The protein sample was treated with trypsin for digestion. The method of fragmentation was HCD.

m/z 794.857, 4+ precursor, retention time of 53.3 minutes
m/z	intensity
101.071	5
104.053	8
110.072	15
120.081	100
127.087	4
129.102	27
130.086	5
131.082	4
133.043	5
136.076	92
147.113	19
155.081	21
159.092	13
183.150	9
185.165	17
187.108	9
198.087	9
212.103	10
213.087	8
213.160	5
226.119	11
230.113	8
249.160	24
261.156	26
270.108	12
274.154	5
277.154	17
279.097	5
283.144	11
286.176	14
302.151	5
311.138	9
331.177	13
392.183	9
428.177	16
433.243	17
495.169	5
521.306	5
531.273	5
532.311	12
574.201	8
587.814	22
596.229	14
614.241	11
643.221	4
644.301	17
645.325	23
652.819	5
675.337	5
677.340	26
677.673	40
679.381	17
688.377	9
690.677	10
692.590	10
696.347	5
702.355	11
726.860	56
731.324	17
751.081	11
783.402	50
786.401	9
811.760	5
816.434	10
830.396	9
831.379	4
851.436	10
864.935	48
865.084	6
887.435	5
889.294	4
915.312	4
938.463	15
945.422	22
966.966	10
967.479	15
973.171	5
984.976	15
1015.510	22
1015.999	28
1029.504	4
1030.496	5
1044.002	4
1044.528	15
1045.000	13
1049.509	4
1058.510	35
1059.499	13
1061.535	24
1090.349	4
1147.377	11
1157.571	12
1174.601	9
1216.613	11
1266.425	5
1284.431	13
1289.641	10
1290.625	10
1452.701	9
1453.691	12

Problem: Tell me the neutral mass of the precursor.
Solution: 3175.399 Da = 4 × (m/z − 1.00728).

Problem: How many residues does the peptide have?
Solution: 30 residues.

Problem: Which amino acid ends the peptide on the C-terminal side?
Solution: It is lysine (K).

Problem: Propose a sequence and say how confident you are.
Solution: ASGPDGEC(cam)DSNGPGFYLYDLGSTHGTFLNK
Estimated confidence: confident

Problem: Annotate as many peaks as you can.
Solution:
- 147.113: y1
- 261.156: y2
- 131.082: y2^2
- 521.306: y4
- 679.381: y6
- 816.434: y7
- 1061.535: y10
- 531.273: y10^2
- 1174.601: y11
- 587.814: y11^2
- 1289.641: y12
- 645.325: y12^2
- 1452.701: y13
- 726.860: y13^2
- 783.402: y14^2
- 864.935: y15^2
- 938.463: y16^2
- 966.966: y17^2
- 1015.510: y18^2
- 677.340: y18^3
- 1044.002: y19^2
- 696.347: y19^3
- 428.177: b5
- 614.241: b7
- 889.294: b9
- 1147.377: b12
- 129.102: y1-H2O
- 130.086: y1-NH3
- 1044.528: y10-NH3
- 198.087: b3-H2O
- 596.229: b7-H2O
- 1284.431: b14-NH3
- 127.087: internal GP-CO
- 155.081: internal GP
- 212.103: internal GPG
- 213.087: internal PD
- 249.160: internal YL-CO
- 270.108: internal GPD
- 277.154: internal YL
- 279.097: internal YD
- 283.144: internal FY-CO
- 302.151: internal PGF
- 311.138: internal FY
- 392.183: internal LYD
- 110.072: imm. H
- 120.081: imm. F
- 133.043: imm. C(cam)
- 136.076: imm. Y
- 677.673: y18^3+i

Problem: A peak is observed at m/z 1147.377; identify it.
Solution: That peak, m/z 1147.377, is b12: the first 12 residues (ASGPDGECDSNG), charge 1+.

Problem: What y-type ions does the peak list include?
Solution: y1, y2, y4, y6, y7, y10, y11, y12, y13, y14, y15, y16, y17, y18 and y19.